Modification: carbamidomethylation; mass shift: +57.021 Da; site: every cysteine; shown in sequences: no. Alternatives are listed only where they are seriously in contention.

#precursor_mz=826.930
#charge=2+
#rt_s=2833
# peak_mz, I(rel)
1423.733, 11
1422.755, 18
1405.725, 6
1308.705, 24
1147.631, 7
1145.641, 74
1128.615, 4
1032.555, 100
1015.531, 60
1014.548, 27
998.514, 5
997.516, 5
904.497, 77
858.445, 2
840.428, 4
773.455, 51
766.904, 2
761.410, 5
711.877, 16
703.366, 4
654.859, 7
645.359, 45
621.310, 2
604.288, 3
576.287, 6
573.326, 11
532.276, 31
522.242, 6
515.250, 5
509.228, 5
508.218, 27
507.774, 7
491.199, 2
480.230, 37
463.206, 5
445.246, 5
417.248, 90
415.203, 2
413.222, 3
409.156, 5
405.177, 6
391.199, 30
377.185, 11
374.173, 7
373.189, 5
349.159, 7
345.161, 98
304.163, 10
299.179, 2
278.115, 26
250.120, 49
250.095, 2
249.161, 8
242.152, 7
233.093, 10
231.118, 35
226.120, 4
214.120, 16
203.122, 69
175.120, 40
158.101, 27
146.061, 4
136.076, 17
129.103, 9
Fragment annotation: 175.120 -> y1 +R, 304.163 -> y2 +E, 417.248 -> y3 +L, 532.276 -> y4 +D, 645.359 -> y5 +L, 773.455 -> y6 +K, 904.497 -> y7 +M, 1032.555 -> y8 +Q, 1145.641 -> y9 +I, 573.326 -> y9++, 1308.705 -> y10 +Y, 654.859 -> y10++, 1422.755 -> y11 +N, 711.877 -> y11++, 761.410 -> y12++ +V, 231.118 -> b2 +MV, 345.161 -> b3 +N, 621.310 -> b5 +YI, 515.250 -> y4-NH3, 1014.548 -> y8-H2O, 1015.531 -> y8-NH3, 507.774 -> y8-H2O++, 1128.615 -> y9-NH3, 1405.725 -> y11-NH3, 703.366 -> y11-NH3++, 491.199 -> b4-NH3, 604.288 -> b5-NH3, 203.122 -> a2, 214.120 -> internal-VN, 242.152 -> internal-IQ, 250.120 -> internal-NY-CO, 278.115 -> internal-NY, 373.189 -> internal-IQM, 377.185 -> internal-VNY, 391.199 -> internal-NYI, 136.076 -> Y immonium
Possible identities:
#1 MVNYIQMKLDLER, 0.99
Formula: C72H121N19O21S2; Bonds covered: 12 of 12; Species: Homo sapiens; Precursor neutral mass: 1651.845 Da

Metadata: The analysed material came from Homo sapiens. Digestion enzyme: trypsin. Ion dissociation was performed by HCD.